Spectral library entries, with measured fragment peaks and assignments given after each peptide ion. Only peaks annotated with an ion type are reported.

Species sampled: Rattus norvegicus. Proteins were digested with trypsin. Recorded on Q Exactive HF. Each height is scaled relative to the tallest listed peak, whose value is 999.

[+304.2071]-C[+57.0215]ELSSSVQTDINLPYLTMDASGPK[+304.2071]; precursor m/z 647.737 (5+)
```text
136.076   164 [imm(Y)]
155.082   48 [int. GP]
159.077   73 [int. AS]
187.071   67 [int. DA]
201.124   75 [int. LS]
212.103   54 [int. QT-18]
215.139   37 [int. LT]
228.134   77 [int. VQ]
230.114   46 [int. QT]
233.129   158 [int. PY-28]
261.124   185 [int. PY]
274.104   55 [int. DAS]
305.215   138 [cleaved tag]
327.130   46 [int. QTD-18]
343.162   38 [int. DIN]
345.141   53 [int. QTD]
348.123   45 [int. TMD]
374.208   89 [int. LPY]
444.209   46 [int. VQTD]
451.320   999 [y1]
465.246   185 [b1]
475.256   55 [int. PYLT]
548.373   774 [y2]
566.292   67 [a2]
594.287   695 [b2]
605.395   280 [y3]
679.378   68 [a3]
692.427   174 [y4]
707.372   453 [b3]
721.323   78 [int. PYLTMD]
763.465   73 [y5]
776.393   124 [b4-18]
794.404   363 [b4]
863.426   106 [b5-18]
878.492   81 [y6]
881.436   114 [b5]
940.473   48 [a6]
950.458   351 [b6-18]
968.468   206 [b6]
1039.545   36 [a7]
1049.527   112 [b7-18]
1067.536   128 [b7]
1195.594   38 [b8]
```
Assignment confidence: 0.99

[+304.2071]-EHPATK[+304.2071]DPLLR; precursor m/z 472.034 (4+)
```text
110.071   572 [imm(H)]
112.087   11 [imm(R-17)]
141.102   119 [int. PA-28]
158.093   19 [y1-17]
169.097   73 [int. PA]
175.119   139 [y1]
183.149   25 [int. PL-28]
211.144   30 [int. PL]
235.119   12 [int. HP]
270.145   18 [int. PAT]
271.176   36 [y2-17]
288.203   25 [y2]
305.215   110 [cleaved tag]
384.261   11 [y3-17]
401.287   13 [y3]
406.262   89 [a1]
434.257   665 [b1]
481.313   52 [y4-17]
498.340   999 [y4]
534.357   15 [int. TK[+304.2071]]
543.321   300 [a2]
548.337   51 [int. K[+304.2071]D]
571.316   608 [b2]
613.367   26 [y5]
649.385   138 [int. TK[+304.2071]D]
668.369   20 [b3]
702.448   17 [int. PATK[+304.2071]]
711.413   40 [a4]
720.422   57 [int. ATK[+304.2071]D]
739.407   38 [b4]
817.474   47 [int. PATK[+304.2071]D]
```
Assignment confidence: 0.99

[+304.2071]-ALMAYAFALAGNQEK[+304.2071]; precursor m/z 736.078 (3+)
```text
120.081   402 [imm(F)]
136.076   354 [imm(Y)]
157.134   17 [int. AL-28]
185.129   24 [int. AL]
191.118   23 [int. AF-28]
219.113   43 [int. AF]
235.108   17 [int. AY]
243.109   18 [int. NQ]
290.150   16 [int. AFA]
305.215   35 [cleaved tag]
345.709   18 [y3-18^2]
376.252   35 [b1]
451.320   222 [y1]
489.336   51 [b2]
562.352   35 [y2-18]
580.363   163 [y2]
620.377   132 [b3]
690.412   37 [y3-18]
691.414   650 [b4]
708.422   66 [y3]
822.464   61 [y4]
826.482   36 [a5]
854.477   568 [b5]
862.460   81 [y5-17]
879.486   248 [y5]
897.520   12 [a6]
925.514   999 [b6]
933.497   56 [y6-17]
950.523   125 [y6]
1044.588   20 [a7]
1046.581   18 [y7-17]
1063.606   37 [y7]
1072.583   208 [b7]
1117.619   11 [y8-17]
1134.644   18 [y8]
1143.620   168 [b8]
1256.706   17 [b9]
1608.866   21 [b13-18]
```
Assignment confidence: 0.99

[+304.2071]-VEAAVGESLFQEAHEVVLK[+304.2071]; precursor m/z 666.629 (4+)
```text
110.071   203 [imm(H)]
120.080   144 [imm(F)]
157.097   34 [int. VG]
159.076   21 [int. GE-28]
187.071   88 [int. GE]
256.092   65 [int. GES-18]
267.108   43 [int. HE]
274.103   35 [int. GES]
276.134   25 [int. FQ]
305.214   70 [cleaved tag]
338.145   36 [int. EAH]
404.282   66 [b1]
451.319   620 [y1]
467.187   26 [int. EAHE]
514.824   47 [y6^2]
533.324   108 [b2]
564.403   337 [y2]
576.367   22 [a3]
604.361   413 [b3]
614.864   26 [y8^2]
647.402   74 [a4]
657.390   25 [b4-18]
663.471   248 [y3]
675.398   999 [b4]
762.540   124 [y4]
774.467   460 [b5]
831.488   126 [b6]
891.581   82 [y5]
960.531   53 [b7]
1028.637   78 [y6]
1029.552   82 [b8-18]
1047.565   30 [b8]
1099.677   23 [y7]
1356.780   44 [y9]
1503.847   149 [y10]
1616.931   67 [y11]
1635.841   25 [b13]
1703.962   112 [y12]
1772.910   63 [b14]
1872.016   39 [y14-18]
1873.954   54 [a15]
1890.028   151 [y14]
1901.950   235 [b15]
2001.027   102 [b16]
```
Assignment confidence: 0.99

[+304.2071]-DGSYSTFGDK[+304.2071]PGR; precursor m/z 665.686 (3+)
```text
112.087   13 [imm(R-17)]
120.081   56 [imm(F)]
136.076   61 [imm(Y)]
175.119   57 [y1]
305.215   51 [cleaved tag]
312.167   43 [y3-17]
329.193   114 [y3]
420.242   84 [b1]
477.265   20 [b2]
564.295   62 [b3]
699.363   22 [a4]
727.358   54 [b4]
744.468   20 [y4-17]
761.496   350 [y4]
796.380   31 [b5-18]
814.390   41 [b5]
876.521   22 [y5]
897.429   35 [b6-18]
915.440   25 [b6]
916.517   20 [y6-17]
933.542   80 [y6]
1062.504   17 [b7]
1080.613   71 [y7]
1119.529   14 [b8]
1181.659   65 [y8]
1234.556   161 [b9]
1268.693   87 [y9]
1431.755   53 [y10]
1575.809   204 [y12]
1638.861   19 [a10]
1666.857   69 [b10]
1995.044   999 [parent]
```
Assignment confidence: 0.99